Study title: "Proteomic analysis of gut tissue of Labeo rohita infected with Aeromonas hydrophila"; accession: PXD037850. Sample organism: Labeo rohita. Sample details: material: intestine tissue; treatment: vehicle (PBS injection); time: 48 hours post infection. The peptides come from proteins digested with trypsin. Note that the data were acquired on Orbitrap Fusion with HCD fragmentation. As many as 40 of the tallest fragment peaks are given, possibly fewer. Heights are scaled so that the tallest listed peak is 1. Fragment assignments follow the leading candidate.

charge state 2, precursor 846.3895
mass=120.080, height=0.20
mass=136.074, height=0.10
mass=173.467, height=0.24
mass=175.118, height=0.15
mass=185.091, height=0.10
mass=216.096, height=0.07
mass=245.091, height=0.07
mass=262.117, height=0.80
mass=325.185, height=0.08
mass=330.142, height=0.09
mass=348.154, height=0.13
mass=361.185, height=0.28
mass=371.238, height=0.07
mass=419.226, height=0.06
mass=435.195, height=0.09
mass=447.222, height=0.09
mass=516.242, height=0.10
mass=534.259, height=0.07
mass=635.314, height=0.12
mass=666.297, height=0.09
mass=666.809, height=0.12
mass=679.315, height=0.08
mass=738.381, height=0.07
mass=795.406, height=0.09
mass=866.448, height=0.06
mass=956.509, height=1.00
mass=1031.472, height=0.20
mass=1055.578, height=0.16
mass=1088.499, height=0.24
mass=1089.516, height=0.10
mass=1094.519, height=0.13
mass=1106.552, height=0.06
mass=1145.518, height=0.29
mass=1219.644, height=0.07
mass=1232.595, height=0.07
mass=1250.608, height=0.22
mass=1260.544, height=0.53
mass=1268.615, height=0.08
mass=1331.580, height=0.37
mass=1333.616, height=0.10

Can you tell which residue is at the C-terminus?
Arginine (R).

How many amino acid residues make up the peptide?
It contains 16 residues.

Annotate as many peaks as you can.
120.080 is imm F, 175.118 is y1, 185.091 is int. PS, 245.091 is b2-17, 262.117 is b2, 361.185 is b3, 435.195 is y3, 516.242 is y9^2, 635.314 is y5, 666.297 is y13^2, 1031.472 is y9, 1088.499 is y10, 1145.518 is y11, 1260.544 is y12, 1331.580 is y13

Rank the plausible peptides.
FNVAN(deam)GGPSPDTVMER, 99%

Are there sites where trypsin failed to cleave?
Missed sites: 0.

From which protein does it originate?
Phosphoglucomutase 5 (ROHU_026254, A0A498MBC1), residues 135 to 150; it is shared, with other genes numbering 1.